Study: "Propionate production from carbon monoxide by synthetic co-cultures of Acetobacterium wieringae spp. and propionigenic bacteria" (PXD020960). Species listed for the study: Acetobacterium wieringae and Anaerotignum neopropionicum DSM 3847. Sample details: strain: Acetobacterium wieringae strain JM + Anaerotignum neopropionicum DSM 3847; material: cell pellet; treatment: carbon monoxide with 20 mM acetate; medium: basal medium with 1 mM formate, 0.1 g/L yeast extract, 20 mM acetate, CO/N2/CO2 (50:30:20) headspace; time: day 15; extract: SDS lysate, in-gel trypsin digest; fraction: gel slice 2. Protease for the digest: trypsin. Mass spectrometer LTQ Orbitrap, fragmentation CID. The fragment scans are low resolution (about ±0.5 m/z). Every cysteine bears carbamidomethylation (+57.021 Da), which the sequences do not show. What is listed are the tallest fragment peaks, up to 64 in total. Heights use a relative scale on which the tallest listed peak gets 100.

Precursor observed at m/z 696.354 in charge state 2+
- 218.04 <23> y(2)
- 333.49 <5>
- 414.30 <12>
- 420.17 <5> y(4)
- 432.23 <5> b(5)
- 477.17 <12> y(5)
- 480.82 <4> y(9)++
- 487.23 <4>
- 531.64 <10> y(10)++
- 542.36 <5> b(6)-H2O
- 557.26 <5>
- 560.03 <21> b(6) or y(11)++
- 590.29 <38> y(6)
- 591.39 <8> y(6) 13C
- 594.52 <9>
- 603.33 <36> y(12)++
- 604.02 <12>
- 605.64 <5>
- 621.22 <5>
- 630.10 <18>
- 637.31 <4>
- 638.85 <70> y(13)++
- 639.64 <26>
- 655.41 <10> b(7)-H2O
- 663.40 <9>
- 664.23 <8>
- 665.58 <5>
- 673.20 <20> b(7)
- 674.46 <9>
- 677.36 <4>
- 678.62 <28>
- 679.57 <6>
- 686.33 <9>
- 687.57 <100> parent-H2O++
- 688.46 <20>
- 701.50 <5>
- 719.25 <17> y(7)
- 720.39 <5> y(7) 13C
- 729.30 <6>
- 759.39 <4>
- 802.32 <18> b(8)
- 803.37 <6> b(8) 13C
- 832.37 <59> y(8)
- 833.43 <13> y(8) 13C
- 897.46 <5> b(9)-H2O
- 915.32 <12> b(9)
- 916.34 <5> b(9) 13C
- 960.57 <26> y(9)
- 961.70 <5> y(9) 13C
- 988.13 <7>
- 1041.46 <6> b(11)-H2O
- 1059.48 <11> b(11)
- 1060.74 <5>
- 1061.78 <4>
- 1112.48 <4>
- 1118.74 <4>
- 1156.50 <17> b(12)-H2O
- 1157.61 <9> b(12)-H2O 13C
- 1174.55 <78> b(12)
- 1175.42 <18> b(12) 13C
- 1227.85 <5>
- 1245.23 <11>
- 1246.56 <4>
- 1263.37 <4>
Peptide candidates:
1) DASGTKLELGSDAK [0.99]
Molecular formula: C57H98N16O24
Calculated mass: 1390.6940 Da
Matched intensity: 72%
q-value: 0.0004
Organism: Anaerotignum neopropionicum
Order not fixed by the main ion series: S3-G4, A13-K14